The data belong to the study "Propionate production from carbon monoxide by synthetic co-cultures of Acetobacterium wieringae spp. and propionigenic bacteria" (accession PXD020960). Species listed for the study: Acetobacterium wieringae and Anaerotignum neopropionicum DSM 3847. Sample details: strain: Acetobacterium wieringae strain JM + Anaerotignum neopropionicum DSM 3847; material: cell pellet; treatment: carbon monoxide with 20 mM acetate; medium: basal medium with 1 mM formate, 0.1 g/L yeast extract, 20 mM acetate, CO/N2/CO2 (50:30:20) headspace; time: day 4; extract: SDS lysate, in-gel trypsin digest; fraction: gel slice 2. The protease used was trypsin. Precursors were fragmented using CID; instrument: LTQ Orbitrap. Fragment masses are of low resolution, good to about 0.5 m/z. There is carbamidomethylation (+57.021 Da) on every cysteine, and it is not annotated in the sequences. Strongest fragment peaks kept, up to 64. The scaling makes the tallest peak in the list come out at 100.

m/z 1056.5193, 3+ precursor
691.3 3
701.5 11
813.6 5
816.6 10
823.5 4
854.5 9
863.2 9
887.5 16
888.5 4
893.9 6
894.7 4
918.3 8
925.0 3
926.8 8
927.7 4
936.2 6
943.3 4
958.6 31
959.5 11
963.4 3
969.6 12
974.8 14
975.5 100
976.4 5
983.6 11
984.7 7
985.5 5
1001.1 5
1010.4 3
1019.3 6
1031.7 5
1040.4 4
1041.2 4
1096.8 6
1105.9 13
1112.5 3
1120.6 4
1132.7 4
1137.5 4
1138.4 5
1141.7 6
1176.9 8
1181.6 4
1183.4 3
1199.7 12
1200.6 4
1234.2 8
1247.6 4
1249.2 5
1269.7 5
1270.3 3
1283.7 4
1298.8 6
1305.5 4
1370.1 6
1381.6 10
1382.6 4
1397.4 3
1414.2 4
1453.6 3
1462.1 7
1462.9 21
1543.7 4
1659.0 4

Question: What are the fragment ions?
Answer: 701.5 y7, 816.6 y8, 887.5 y9, 958.6 y10, 1199.7 y12, 1298.8 y13, 1659.0 y16, 1249.2 y23++, 975.5 y27+++, 1381.6 b12, 1105.9 b19++, 1176.9 b21++, 1234.2 b22++, 1269.7 b23++, 926.8 b16-H2O++, 888.5 y9 iso1, 959.5 y10 iso1, 1200.6 y12 iso1, 1382.6 b12 iso1

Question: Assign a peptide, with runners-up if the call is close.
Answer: LMPSNQCHVTNVKDNMVQIAADAAEAAIR
Confidence in the match: 99%

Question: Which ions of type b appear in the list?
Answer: b12, b19, b21, b22 and b23.